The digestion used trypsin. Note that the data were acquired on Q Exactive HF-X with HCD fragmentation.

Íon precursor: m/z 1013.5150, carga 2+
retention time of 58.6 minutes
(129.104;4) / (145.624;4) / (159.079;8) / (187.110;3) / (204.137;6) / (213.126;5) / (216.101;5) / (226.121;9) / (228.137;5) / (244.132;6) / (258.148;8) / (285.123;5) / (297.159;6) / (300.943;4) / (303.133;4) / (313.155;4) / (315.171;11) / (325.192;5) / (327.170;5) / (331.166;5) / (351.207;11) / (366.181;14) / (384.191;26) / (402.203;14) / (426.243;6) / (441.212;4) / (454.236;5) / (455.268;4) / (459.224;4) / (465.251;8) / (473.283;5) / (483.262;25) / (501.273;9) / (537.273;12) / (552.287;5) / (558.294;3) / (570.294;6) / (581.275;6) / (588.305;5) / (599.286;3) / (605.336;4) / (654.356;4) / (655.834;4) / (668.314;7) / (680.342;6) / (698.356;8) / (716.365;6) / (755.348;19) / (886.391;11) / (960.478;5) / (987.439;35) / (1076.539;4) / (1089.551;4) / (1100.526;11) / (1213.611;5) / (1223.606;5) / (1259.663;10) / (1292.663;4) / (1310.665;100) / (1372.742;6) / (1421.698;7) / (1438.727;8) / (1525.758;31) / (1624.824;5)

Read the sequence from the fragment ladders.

The precursor ion (m/z 1013.5150, charge 2+) has a neutral mass of 2025.015 Da.

Reading from the C-terminal end, the y series starts at water plus a proton (19.018):
y2 204.137: +185.119 = maybe G + K; order not shown
y3 351.207: +147.070 = F
y(n) 537.273: +186.066 = maybe W, or A + D, or E + G; order not shown
y(n) 668.314: +131.041 = M
y(n) 755.348: +87.034 = S
y(n) 886.391: +131.043 = M
y(n) 987.439: +101.048 = T
y(n) 1100.526: +113.087 = L/I
y(n) 1213.611: +113.085 = L/I
y(n) 1310.665: +97.054 = P
y(n) 1438.727: +128.062 = Q
y(n) 1525.758: +87.031 = S
y(n) 1624.824: +99.066 = V
Between the last y ion and the whole peptide (MH+): 401.20 = a gap that this step does not resolve

Series: b; read from: N-terminus; start: a proton (1.007):
b2 159.079: +158.072 = maybe A + S, or G + T; order not shown
b3 258.148: +99.069 = V
b4 315.171: +57.023 = G
b5 402.203: +87.032 = S
b6 501.273: +99.070 = V
b7 588.305: +87.032 = S
b8 716.365: +128.060 = Q

These singly charged ions give only part of the sequence: <158.072>VGSVSQPLLTMSM<186.066>F<185.119>. L stands for leucine or isoleucine, which have the same mass.

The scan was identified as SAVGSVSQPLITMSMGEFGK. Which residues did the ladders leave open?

158.072 Da is SA, whose residues add up to 158.069.
186.066 Da is GE, whose residues add up to 186.064.
185.119 Da is GK, whose residues add up to 185.116.
Calculated mass 2024.991 Da; observed 2025.015 Da.

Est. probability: 0.99
Fragment matches: 129.10 = y1-18 | 159.08 = b2 | 187.11 = y2-17 | 204.14 = y2 | 216.10 = int SQ | 226.12 = int QP | 228.14 = int AVG | 244.13 = int VGS | 258.15 = b3 | 297.16 = b4-18 | 313.16 = int SQP | 315.17 = b4 | 331.17 = int GSVS | 351.21 = y3 | 384.19 = b5-18 | 402.20 = b5 | 426.24 = int SQPL | 483.26 = b6-18 | 501.27 = b6 | 537.27 = y5 | 570.29 = b7-18 | 588.31 = b7 | 655.83 = y12^2+ | 668.31 = y6 | 698.36 = b8-18 | 716.37 = b8 | 755.35 = y7 | 886.39 = y8 | 987.44 = y9 | 1100.53 = y10 | 1213.61 = y11 | 1292.66 = y12-18 | 1310.67 = y12 | 1421.70 = y13-17 | 1438.73 = y13 | 1525.76 = y14 | 1624.82 = y15